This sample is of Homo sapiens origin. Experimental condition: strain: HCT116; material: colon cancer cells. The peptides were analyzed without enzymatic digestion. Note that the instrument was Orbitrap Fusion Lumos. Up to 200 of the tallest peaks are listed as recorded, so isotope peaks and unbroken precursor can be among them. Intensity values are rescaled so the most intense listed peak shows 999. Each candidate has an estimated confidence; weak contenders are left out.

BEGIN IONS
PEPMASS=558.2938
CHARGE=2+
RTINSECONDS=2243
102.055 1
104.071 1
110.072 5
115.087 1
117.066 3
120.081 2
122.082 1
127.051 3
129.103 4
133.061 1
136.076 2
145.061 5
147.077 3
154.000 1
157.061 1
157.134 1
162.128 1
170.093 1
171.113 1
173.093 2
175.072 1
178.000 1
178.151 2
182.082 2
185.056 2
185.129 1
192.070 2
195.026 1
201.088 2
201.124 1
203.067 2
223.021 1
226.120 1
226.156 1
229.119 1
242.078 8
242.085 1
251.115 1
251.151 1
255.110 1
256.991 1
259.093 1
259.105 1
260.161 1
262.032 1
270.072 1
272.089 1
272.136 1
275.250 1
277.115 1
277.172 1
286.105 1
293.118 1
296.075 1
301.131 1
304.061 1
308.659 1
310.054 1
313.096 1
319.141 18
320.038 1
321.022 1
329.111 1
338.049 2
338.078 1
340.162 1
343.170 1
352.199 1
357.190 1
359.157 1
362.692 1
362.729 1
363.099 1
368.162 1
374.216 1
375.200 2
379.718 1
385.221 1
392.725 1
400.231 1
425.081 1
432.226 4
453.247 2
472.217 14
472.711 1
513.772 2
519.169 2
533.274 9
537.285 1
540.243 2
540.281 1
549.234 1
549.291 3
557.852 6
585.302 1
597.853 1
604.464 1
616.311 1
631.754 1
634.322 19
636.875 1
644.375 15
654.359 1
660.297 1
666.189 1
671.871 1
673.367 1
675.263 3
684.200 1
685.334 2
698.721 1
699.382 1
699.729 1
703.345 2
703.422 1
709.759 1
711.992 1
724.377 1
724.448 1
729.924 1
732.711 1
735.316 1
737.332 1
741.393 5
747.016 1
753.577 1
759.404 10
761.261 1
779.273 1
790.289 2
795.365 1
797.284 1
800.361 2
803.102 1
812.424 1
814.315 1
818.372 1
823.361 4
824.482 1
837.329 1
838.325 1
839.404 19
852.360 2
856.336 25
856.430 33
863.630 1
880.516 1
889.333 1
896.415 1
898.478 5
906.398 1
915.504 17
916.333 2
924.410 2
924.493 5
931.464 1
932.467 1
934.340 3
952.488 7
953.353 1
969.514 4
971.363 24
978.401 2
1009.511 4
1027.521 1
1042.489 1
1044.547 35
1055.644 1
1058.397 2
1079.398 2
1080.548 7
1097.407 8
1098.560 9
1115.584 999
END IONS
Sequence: AERDLRDIGA
Chance of being right: 90%
Other candidates: none
Chemical formula: C45H78N16O17; Precursor mass error: -0.0 ppm; Share of listed intensity explained: 80%; Cleavages seen: 8 of 9; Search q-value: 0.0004; Protein match: Protein strawberry notch homolog 1 (SBNO1, A3KN83); Residues: 359-368; Protein's organism: Homo sapiens; Observed mass: 1114.573 Da; Order taken from the database: R6-D7
Fragment matches: 102.055 -> imm. E; 147.077 -> y2; 173.093 -> a2; 201.088 -> b2; 260.161 -> y3; 340.162 -> b3-NH3; 357.190 -> b3; 362.692 -> b6-NH3(2+); 472.217 -> b4; 513.772 -> b9(2+); 549.291 -> precursor-H2O(2+); 585.302 -> b5; 644.375 -> y6; 724.377 -> b6-NH3; 759.404 -> y7; 839.404 -> b7-NH3; 856.430 -> b7; 898.478 -> y8-NH3; 915.504 -> y8; 952.488 -> b8-NH3; 969.514 -> b8; 1009.511 -> b9-NH3; 1027.521 -> y9-NH3; 1044.547 -> y9; 1115.584 -> precursor